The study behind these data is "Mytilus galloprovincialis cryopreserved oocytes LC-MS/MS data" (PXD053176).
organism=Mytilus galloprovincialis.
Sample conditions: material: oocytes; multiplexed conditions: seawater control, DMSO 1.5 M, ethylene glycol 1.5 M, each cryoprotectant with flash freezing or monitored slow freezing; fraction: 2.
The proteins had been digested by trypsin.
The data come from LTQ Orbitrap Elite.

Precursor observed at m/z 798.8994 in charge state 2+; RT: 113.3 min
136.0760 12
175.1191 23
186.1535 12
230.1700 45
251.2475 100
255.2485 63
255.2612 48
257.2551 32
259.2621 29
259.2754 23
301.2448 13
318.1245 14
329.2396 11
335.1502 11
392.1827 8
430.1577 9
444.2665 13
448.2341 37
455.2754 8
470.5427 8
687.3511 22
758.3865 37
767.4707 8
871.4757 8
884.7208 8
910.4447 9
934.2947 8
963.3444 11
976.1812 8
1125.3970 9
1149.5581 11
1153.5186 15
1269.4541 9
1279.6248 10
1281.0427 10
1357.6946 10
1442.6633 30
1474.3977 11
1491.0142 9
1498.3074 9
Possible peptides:
1. [TMT6plex]-VDNEAIYDIC[Carbamidomethyl]R | 0.70
2. [TMT6plex]-VDNEALYDIC[Carbamidomethyl]R | 0.30
Measured neutral mass: 1595.784 Da
Fragment annotation (first sequence): 136.0760 imm(Y), 175.1191 y1, 230.1700 intact tag, 301.2448 a1, 318.1245 y2-NH3, 329.2396 b1, 335.1502 y2, 392.1827 internal-IYD, 430.1577 internal-DNEA, 444.2665 b2, 448.2341 y3, 687.3511 b4, 758.3865 b5, 871.4757 b6, 910.4447 y7, 1149.5581 b8